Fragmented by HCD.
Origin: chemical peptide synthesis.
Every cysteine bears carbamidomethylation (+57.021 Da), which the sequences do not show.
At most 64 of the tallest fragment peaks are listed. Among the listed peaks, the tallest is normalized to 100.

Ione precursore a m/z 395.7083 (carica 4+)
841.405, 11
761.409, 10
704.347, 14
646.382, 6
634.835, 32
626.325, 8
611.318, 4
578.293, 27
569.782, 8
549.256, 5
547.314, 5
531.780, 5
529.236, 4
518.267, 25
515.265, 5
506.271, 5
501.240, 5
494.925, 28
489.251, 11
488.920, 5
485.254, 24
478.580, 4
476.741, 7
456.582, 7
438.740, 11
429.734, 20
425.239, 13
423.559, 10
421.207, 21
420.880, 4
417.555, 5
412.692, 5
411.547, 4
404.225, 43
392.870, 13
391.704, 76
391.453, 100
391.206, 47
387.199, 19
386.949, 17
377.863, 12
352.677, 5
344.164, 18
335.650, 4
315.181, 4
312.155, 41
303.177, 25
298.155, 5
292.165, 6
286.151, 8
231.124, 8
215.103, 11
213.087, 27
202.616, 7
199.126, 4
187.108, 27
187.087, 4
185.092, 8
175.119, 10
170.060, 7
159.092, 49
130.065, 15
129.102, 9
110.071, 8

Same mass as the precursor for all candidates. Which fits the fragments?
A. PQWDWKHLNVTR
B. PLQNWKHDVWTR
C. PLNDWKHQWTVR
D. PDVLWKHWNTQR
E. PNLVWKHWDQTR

Answer: D
b and y ions matched: 4 for A, 2 for B, 2 for C, 22 for D and 5 for E.

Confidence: secure
Identified fragments: immonium H 110.071, immonium W 159.092, y1 175.119, a2 185.092, DV-CO internal 187.108, y3^2 202.616, b2 213.087, DV internal 215.103, y2-NH3 286.151, y2 303.177, b3 312.155, WK internal 315.181, y5-NH3^2 344.164, y5^2 352.677, y3-NH3 387.199, precursor-H2O^4 391.206, precursor-NH3^4 391.453, precursor-NH3^4+i 391.704, b9^3 392.870, y3 404.225, y6-NH3^2 412.692, y6^2 421.207, y9^3 423.559, b4 425.239, b7-H2O^2 429.734, b7^2 438.740, y10^3 456.582, y7-NH3^2 476.741, y7^2 485.254, y11^3 494.925, y4-NH3 501.240, y4 518.267, b8^2 531.780, y8-NH3^2 569.782, y8^2 578.293, b5 611.318, y9-NH3^2 626.325, y9^2 634.835, y5 704.347, y6 841.405